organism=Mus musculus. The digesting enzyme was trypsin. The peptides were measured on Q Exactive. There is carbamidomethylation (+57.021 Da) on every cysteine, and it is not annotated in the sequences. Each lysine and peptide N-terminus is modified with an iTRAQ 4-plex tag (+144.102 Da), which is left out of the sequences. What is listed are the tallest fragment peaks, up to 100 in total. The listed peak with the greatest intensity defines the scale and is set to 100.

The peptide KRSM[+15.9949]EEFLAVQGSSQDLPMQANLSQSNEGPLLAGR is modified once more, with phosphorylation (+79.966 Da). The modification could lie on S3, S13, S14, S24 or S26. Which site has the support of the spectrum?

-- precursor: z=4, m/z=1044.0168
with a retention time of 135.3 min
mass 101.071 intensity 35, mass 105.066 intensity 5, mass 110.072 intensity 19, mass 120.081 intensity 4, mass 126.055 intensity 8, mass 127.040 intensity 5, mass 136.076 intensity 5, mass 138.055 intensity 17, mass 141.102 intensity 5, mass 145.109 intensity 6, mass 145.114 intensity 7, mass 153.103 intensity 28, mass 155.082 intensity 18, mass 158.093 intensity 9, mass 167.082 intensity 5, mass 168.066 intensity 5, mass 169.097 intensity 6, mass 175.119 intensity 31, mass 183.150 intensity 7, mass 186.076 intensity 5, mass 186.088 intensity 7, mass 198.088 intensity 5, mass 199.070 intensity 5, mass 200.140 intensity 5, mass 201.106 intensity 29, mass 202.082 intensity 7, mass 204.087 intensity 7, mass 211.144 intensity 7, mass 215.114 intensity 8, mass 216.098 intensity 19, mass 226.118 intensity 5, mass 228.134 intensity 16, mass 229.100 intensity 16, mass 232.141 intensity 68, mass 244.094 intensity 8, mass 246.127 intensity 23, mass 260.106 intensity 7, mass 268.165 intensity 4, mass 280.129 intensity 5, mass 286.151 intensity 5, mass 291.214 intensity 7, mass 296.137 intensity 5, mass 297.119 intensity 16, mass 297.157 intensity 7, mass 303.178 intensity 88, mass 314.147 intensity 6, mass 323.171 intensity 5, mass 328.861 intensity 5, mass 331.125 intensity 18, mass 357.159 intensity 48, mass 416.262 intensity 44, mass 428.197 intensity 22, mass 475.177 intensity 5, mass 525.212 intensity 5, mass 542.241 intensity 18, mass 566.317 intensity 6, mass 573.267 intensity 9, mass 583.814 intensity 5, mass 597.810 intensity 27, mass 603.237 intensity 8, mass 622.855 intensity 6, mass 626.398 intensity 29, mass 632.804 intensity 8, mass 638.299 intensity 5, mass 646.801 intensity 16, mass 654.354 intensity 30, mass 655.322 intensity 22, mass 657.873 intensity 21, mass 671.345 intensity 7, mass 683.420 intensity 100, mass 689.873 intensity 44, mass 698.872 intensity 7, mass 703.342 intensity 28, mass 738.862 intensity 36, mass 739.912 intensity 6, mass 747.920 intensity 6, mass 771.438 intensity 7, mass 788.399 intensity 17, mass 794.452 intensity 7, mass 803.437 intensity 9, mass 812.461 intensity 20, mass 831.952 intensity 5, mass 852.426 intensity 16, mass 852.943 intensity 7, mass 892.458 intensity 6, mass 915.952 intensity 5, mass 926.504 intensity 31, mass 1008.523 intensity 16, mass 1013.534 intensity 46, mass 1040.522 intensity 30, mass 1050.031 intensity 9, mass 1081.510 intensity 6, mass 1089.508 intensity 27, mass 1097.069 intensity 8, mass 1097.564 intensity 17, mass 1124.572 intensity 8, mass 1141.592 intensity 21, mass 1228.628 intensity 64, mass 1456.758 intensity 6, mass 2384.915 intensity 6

For b8^2 at 703.342, b9^2 at 738.862 and b10^2 at 788.399, S3 gives a match and placement on S13 gives none. Ion evidence (b8^2 at 703.342, b9^2 at 738.862 and b10^2 at 788.399) fits S3, not S14. Supporting ion data: b8^2 at 703.342, b9^2 at 738.862 and y12 at 1228.628. Fit: S3, not S24. The site turns out to be S3: KRS[+79.9663]M[+15.9949]EEFLAVQGSSQDLPMQANLSQSNEGPLLAGR.

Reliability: very strong, 99%
Peaks accounted for: 101.071 is Q immonium | 120.081 is F immonium | 145.109 is cleaved tag | 155.082 is int GP | 158.093 is y1-NH3 | 175.119 is y1 | 183.150 is int LP-CO | 186.088 is int QG | 198.088 is int SQ-H2O | 200.140 is int VQ-CO | 201.106 is int PM-CO | 202.082 is int SN | 211.144 is int LP | 215.114 is y2-NH3 | 216.098 is int SQ | 228.134 is int VQ | 229.100 is int PM | 232.141 is y2 | 244.094 is int QD | 260.106 is int MQ | 268.165 is int GPL | 286.151 is y3-NH3 | 303.178 is y3 | 314.147 is int QAN | 331.125 is int SQD | 357.159 is int PMQ | 416.262 is y4 | 428.197 is int PMQA | 542.241 is int PMQAN | 573.267 is b6^2 | 597.810 is b7-H3PO4^2 | 626.398 is y6 | 646.801 is b7^2 | 654.354 is b8-H3PO4^2 | 655.322 is int PMQANL | 683.420 is y7 | 689.873 is b9-H3PO4^2 | 703.342 is b8^2 | 738.862 is b9^2 | 788.399 is b10^2 | 794.452 is y8-H2O | 803.437 is b11-H3PO4^2 | 812.461 is y8 | 831.952 is b12-H3PO4^2 | 852.426 is b11^2 | 926.504 is y9 | 1013.534 is y10 | 1040.522 is b16-H3PO4^2 | 1089.508 is b16^2 | 1097.069 is b17-H3PO4^2 | 1097.564 is b17-H3PO4^2 iso1 | 1124.572 is y11-NH3 | 1141.592 is y11 | 1228.628 is y12